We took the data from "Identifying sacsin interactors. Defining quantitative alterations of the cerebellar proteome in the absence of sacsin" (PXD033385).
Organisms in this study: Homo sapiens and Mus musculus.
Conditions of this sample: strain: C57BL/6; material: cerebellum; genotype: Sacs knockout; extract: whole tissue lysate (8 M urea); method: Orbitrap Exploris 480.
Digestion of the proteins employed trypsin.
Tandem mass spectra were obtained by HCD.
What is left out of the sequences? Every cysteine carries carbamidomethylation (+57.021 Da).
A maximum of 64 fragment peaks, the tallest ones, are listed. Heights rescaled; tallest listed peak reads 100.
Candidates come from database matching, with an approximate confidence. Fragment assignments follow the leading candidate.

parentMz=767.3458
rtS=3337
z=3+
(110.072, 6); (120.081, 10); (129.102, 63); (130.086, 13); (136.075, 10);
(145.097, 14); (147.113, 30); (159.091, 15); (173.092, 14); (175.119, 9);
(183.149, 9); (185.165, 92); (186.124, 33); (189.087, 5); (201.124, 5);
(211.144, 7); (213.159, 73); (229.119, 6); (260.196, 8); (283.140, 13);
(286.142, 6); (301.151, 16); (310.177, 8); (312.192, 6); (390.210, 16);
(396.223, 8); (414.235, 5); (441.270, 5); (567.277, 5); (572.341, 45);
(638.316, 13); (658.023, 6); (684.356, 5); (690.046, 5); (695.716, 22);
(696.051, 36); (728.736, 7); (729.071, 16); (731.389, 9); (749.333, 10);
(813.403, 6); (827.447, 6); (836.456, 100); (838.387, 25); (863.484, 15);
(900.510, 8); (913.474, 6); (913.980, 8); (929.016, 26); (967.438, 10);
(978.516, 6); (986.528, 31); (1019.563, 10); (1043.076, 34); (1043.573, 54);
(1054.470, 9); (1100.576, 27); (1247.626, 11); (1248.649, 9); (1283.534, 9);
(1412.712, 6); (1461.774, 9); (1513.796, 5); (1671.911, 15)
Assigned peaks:
147.113,y1 +K
310.177,y2 +Y
567.277,y4 +QE
638.316,y5 +A
838.387,y7 +AE
967.438,y8 +E
1054.470,y9 +S
1283.534,y11 +DN
173.092,b2 +TA
129.102,y1-H2O
130.086,y1-NH3
684.356,b7-H2O
813.403,b8-H2O
145.097,a2
136.075,immonium Y
159.091,immonium W
What it could be:
  TATSLDLEWDNSEAEAQEYK 0.90
Modified residues: none; Molecular formula: C98H146N24O40; Monoisotopic mass: 2299.0128 Da; Mass error: +1.2 ppm; Explained intensity: 22%; Backbone bonds with an ion: 9 of 19; Measured neutral mass: 2299.016 Da; Order taken from the database: T1-A2, T3-W9, D10-N11, A14-E15, Q17-E18